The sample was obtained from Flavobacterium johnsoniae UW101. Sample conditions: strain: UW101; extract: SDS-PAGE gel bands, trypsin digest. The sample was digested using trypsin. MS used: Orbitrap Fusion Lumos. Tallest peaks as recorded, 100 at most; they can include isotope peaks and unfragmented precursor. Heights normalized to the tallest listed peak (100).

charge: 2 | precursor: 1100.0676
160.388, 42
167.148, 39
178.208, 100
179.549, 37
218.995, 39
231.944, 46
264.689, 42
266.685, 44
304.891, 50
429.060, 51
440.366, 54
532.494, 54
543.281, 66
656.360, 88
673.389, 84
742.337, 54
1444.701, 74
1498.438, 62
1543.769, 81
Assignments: 673.389 -> y6; 1444.701 -> y14; 1543.769 -> y15 +V; 543.281 -> b5; 656.360 -> b6 +I
Peptide call: DKADLIVASNNNDGVAEVVQK
Assignment confidence: 60%
Neutral mass: 2198.121 Da